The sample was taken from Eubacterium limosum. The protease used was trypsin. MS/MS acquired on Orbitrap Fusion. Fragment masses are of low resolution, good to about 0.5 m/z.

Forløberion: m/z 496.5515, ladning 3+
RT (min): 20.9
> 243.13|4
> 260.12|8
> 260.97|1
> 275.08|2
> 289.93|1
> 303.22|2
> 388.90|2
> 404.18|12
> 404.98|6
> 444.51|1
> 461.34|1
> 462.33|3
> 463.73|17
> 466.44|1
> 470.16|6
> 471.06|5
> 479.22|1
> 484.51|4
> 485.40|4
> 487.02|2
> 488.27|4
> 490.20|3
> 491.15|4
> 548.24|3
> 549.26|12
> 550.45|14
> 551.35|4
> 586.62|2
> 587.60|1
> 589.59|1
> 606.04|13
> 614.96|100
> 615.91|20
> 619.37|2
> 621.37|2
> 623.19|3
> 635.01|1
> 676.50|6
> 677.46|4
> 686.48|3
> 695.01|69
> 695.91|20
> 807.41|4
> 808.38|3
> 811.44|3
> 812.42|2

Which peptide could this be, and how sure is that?
VC[+57.0215]EDC[+57.0215]FKPYNR
How sure: firm, 99%

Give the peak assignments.
260.12 = b2; 463.73 = y10^3+; 470.16 = b7^2+; 549.26 = y4; 550.45 = y8^2+; 606.04 = y9-18^2+; 614.96 = y9^2+; 695.01 = y10^2+; 811.44 = b6

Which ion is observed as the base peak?
For m/z 614.96, the assignment is y9^2+: the last 9 residues (EDCFKPYNR), charge 2+.

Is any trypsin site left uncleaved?
Missed sites: 0.

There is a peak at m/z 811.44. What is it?
Peak m/z 811.44 -> b6: the first 6 residues (VCEDCF), charge 1+.

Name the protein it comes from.
FmdE family protein (PTZ04_07910, A0ABT5UMM4), residues 163 to 173; number of other genes with the same peptide: 4.